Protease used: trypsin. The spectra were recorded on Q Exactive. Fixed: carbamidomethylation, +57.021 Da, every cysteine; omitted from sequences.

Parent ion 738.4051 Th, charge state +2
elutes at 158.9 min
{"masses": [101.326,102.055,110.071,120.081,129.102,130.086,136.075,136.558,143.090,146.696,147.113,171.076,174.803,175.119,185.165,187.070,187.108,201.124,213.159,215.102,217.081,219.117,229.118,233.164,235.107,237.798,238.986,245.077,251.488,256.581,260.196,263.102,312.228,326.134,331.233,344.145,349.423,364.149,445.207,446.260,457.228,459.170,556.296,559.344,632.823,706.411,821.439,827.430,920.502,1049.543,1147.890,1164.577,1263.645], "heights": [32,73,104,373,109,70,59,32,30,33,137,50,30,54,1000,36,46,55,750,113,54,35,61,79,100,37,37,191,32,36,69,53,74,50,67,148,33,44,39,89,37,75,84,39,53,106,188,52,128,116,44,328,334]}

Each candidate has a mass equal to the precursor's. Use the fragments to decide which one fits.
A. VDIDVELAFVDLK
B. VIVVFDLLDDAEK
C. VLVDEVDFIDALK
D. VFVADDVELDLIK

VLVDEVDFIDALK, choice C. Counting the matched b and y ions gives 3 for A, 5 for B, 14 for C and 2 for D.

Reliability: confident
Assigned peaks: 102.055 immonium E; 120.081 immonium F; 129.102 y1-18; 130.086 y1-17; 147.113 y1; 185.165 a2; 187.070 internal-DA; 187.108 internal-VD-28; 201.124 internal-EV-28; 213.159 b2; 215.102 internal-VD; 217.081 internal-DE-28; 229.118 internal-EV; 235.107 internal-DF-28; 245.077 internal-DE; 260.196 y2; 263.102 internal-DF; 312.228 b3; 326.134 internal-VDE-18; 331.233 y3; 344.145 internal-VDE; 446.260 y4; 457.228 internal-LVDE; 459.170 internal-DEVD; 556.296 b5; 559.344 y5; 706.411 y6; 821.439 y7; 920.502 y8; 1049.543 y9; 1164.577 y10; 1263.645 y11